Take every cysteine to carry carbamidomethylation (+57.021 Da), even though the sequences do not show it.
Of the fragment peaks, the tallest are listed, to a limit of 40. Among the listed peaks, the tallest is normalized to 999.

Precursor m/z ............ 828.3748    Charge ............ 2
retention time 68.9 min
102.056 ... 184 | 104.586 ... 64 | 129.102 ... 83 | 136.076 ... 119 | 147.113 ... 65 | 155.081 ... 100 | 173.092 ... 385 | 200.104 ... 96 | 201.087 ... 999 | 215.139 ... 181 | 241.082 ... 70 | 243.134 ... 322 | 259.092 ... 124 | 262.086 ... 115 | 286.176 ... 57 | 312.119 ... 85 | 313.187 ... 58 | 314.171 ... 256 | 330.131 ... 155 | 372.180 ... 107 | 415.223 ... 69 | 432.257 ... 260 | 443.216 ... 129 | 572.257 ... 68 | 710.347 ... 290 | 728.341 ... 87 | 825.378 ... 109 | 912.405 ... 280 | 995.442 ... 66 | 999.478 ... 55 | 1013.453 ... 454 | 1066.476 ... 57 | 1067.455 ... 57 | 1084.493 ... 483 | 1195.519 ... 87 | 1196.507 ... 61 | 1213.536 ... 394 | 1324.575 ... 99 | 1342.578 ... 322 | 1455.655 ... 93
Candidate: AQ[Deamidated]IEEATSDYDREK
Conf.: 98%
Also possible: -
Modifications: deamidation on Q2
Elemental formula: C68H106N18O30
Theoretical neutral mass: 1654.7322 Da
Mass error: +1.7 ppm
Matched intensity: 91%
Measured neutral mass: 1654.735 Da
Residues whose order the peaks leave open: A1-Q2, Y10-D11, R12-E13
Ion assignments: 147.113 (y1+) | 432.257 (y3+) | 710.347 (y5+) | 825.378 (y6+) | 912.405 (y7+) | 1013.453 (y8+) | 1084.493 (y9+) | 1213.536 (y10+) | 1342.578 (y11+) | 1455.655 (y12+) | 728.341 (y12++) | 201.087 (b2+) | 314.171 (b3+) | 443.216 (b4+) | 572.257 (b5+) | 129.102 (y1-H2O+) | 995.442 (y8-H2O+) | 1066.476 (y9-H2O+) | 1195.519 (y10-H2O+) | 1196.507 (y10-NH3+) | 1324.575 (y11-H2O+) | 173.092 (a2+) | 286.176 (a3+) | 215.139 (internal-Q[Deamidated]I-CO) | 241.082 (internal-EE-H2O) | 243.134 (internal-Q[Deamidated]I) | 259.092 (internal-EE) | 312.119 (internal-EEA-H2O) | 330.131 (internal-EEA) | 372.180 (internal-Q[Deamidated]IE) | 102.056 (imm E) | 136.076 (imm Y)

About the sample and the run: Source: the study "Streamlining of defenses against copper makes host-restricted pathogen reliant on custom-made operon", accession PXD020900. Biological source: Bordetella bronchiseptica. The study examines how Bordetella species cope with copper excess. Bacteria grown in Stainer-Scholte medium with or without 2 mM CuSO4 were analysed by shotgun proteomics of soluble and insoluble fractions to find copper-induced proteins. enzyme=trypsin. Spectrometer: Q Exactive.